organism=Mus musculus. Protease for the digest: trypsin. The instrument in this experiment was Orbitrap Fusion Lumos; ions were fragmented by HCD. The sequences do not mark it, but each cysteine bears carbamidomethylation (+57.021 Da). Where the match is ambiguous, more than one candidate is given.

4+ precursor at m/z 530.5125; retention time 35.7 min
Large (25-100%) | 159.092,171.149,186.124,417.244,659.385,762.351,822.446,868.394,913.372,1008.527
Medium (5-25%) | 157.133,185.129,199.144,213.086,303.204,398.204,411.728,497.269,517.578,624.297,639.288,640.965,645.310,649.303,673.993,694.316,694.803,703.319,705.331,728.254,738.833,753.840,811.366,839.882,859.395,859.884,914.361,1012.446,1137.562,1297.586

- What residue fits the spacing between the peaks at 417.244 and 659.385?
  The gap amounts to 242.141; the matching residue is lysine (K) with a diglycine remnant of ubiquitin at residue mass 242.138.

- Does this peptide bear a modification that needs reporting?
  Reportable modification: yes; a diglycine remnant of ubiquitin on K13.

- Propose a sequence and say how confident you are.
  * VVGKPDPECEWYK(gg)NGVK (prob. 99%)

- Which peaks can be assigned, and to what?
  159.092 is imm W | 171.149 is a2 | 186.124 is internal GK | 199.144 is b2 | 213.086 is internal PD | 303.204 is y3 | 398.204 is internal GKPD | 411.728 is b8++ | 417.244 is y4 | 640.965 is y15+++ | 649.303 is b11++ | 659.385 is y5 | 673.993 is y16+++ | 728.254 is internal PDPECE | 753.840 is y11-NH3++ | 762.351 is y11++ | 811.366 is y12-NH3++ | 822.446 is b8 | 859.395 is y13-H2O++ | 859.884 is y13-NH3++ | 868.394 is y13++ | 1008.527 is y7 | 1137.562 is y8 | 1297.586 is b11

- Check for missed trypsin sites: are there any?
  Zero missed sites.

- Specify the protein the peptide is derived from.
  Titin (Ttn, A2ASS6), residues 2107 to 2123.